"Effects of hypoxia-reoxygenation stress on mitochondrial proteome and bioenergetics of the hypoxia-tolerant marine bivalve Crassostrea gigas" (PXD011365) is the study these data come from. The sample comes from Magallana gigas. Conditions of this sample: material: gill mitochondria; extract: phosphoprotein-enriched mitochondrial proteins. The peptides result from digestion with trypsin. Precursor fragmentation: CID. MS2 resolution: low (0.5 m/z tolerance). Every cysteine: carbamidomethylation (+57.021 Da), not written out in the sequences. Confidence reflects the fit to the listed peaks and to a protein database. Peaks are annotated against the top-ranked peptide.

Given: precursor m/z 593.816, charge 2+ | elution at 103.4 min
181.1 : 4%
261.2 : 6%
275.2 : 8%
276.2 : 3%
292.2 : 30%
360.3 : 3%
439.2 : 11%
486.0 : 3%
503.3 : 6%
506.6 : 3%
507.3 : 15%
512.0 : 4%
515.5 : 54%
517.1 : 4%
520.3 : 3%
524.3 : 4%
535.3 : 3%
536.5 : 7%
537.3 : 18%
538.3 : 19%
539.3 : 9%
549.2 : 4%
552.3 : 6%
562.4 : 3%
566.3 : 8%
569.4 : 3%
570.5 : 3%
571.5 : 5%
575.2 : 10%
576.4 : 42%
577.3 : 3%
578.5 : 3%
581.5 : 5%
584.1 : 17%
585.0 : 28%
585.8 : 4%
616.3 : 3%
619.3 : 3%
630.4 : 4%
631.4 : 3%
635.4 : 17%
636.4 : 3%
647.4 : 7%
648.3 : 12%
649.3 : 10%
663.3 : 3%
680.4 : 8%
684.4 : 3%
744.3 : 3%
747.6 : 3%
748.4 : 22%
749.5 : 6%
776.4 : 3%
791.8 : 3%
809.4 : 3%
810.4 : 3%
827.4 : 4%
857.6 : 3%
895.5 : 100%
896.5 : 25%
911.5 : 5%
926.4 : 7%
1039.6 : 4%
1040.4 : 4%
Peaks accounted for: 261.2 is y2+, 360.3 is y3+, 507.3 is y4+, 635.4 is y5+, 748.4 is y6+, 895.5 is y7+, 292.2 is b2+, 439.2 is b3+, 552.3 is b4+, 680.4 is b5+, 827.4 is b6+, 926.4 is b7+, 275.2 is b2-NH3+, 535.3 is b4-NH3+, 663.3 is b5-NH3+, 809.4 is b6-H2O+, 810.4 is b6-NH3+, 524.3 is a4+, 585.0 is p-H2O++, 636.4 is y5+ iso1, 749.5 is y6+ iso1, 896.5 is y7+ iso1
Peptide: YQFLQFVNK
Reliability: 99%
Modifications: none
Formula: C58H83N13O14
Monoisotopic mass: 1185.6182 Da
Intensity explained: 50%
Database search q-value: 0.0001